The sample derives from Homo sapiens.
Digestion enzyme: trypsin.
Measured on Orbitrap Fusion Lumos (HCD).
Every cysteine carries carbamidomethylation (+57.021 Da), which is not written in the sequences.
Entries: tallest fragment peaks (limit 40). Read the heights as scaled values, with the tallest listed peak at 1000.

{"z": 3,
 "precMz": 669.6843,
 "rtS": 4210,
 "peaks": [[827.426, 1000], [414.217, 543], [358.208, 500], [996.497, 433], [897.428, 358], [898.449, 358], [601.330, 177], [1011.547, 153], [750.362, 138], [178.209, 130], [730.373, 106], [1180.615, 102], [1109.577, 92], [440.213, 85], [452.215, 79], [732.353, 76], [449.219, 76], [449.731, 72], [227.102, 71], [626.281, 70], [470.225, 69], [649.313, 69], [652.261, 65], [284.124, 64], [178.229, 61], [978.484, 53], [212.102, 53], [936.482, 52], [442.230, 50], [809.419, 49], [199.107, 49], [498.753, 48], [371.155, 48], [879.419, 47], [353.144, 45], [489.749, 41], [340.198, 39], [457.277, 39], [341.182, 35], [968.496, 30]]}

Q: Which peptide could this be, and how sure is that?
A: K[+114.0429]FMQTFVLAPEGSVPNK, probability 0.99

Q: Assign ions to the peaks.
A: 827.43 is y8, 414.22 is y8++, 358.21 is y3, 996.50 is b7, 897.43 is b6, 601.33 is y6, 1011.55 is y10, 750.36 is b5, 730.37 is y7, 1180.62 is b9, 1109.58 is b8, 440.21 is b6-H2O++, 732.35 is b5-H2O, 449.22 is b6++, 449.73 is y9++, 227.10 is internal-PE, 470.23 is internal-PEGSV, 649.31 is b4, 284.12 is internal-PEG, 978.48 is b7-H2O, 212.10 is internal-PN, 809.42 is y15++, 199.11 is internal-PE-CO, 498.75 is b7++, 371.16 is internal-PEGS, 879.42 is b6-H2O, 489.75 is b7-H2O++, 340.20 is y3-H2O, 457.28 is y4, 341.18 is y3-NH3, 968.50 is a7